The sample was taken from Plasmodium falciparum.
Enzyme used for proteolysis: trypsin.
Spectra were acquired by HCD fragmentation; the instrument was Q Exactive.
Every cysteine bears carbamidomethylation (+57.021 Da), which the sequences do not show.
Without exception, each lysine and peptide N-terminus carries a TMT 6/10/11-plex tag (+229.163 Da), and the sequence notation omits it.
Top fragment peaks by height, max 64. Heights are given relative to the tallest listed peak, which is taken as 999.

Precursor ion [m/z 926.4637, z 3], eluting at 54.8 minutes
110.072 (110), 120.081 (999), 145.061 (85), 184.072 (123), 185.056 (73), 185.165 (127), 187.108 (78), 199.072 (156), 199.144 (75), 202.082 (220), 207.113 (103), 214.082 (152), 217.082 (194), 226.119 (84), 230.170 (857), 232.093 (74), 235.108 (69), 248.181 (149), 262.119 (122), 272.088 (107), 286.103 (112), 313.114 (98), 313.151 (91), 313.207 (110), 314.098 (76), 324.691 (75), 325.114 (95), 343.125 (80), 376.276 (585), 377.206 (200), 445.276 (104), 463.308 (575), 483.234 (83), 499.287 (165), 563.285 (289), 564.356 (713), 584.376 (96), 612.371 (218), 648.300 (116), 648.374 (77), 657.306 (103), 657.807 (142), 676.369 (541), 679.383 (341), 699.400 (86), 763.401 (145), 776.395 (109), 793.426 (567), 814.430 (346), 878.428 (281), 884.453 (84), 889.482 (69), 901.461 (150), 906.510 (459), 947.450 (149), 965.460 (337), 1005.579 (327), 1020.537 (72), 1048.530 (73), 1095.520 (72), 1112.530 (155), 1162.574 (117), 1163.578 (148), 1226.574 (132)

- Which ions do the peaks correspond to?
  376.276 y1, 463.308 y2, 564.356 y3, 679.383 y4, 793.426 y5, 906.510 y6, 1005.579 y7, 377.206 b1, 563.285 b2, 676.369 b3, 763.401 b4, 878.428 b5, 965.460 b6, 1112.530 b7, 1226.574 b8, 889.482 y6-17, 499.287 b2-64, 612.371 b3-64, 699.400 b4-64, 814.430 b5-64, 901.461 b6-64, 947.450 b6-18, 1048.530 b7-64, 1162.574 b8-64, 648.374 a3, 145.061 int SG, 184.072 int NS-18, 187.108 int SV, 199.072 int SE-18, 199.144 int VV, 202.082 int NS, 207.113 int SF-28, 214.082 int SGS-18, 217.082 int SE, 232.093 int SGS, 235.108 int SF, 262.119 int FN, 120.081 F immonium, 230.170 tag ion, 1163.578 b8-64 isotope

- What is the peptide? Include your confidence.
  {"M[+15.9949]WISDSFNSESGSVVLNDTSK": 0.99}

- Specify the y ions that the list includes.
  y1, y2, y3, y4, y5, y6 and y7.

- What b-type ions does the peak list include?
  b1, b2, b3, b4, b5, b6, b7 and b8.

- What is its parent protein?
  Hexokinase (HK, Q02155), residues 350 to 370.